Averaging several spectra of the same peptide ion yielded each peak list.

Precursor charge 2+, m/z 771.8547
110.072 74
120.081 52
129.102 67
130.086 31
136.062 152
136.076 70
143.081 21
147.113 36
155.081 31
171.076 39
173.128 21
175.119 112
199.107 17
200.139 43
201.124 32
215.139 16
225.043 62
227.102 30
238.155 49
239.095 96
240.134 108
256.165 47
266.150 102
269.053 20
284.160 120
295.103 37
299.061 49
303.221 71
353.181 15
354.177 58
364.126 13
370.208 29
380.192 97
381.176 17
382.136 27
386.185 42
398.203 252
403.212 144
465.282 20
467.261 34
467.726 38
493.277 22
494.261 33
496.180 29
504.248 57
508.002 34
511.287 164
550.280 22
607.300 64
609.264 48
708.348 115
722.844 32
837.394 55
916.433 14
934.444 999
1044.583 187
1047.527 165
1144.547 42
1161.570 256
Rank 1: S[Phospho]TLNLPETGFPMR
Estimated probability: 70%
Runners-up: ST[Phospho]LNLPETGFPMR, 25%
These differ only in where the modification sits.
Matched peaks for the leading candidate:
- imm. F, 120.081
- b2-H3PO4, 171.076
- y1, 175.119
- int(PE-CO), 199.107
- int(TL), 215.139
- int(PE), 227.102
- b2, 269.053
- b3-H3PO4, 284.160
- b3-H2O, 364.126
- b3, 382.136
- y3-NH3, 386.185
- b4-H3PO4, 398.203
- y3, 403.212
- y8^2, 467.726
- b4, 496.180
- b5-H3PO4, 511.287
- y4, 550.280
- y5, 607.300
- b5, 609.264
- y6, 708.348
- y7, 837.394
- y8-H2O, 916.433
- y8, 934.444
- y9, 1047.527
- y10-NH3, 1144.547
- y10, 1161.570

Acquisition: The sample comes from Escherichia coli. Precursor fragmentation: HCD.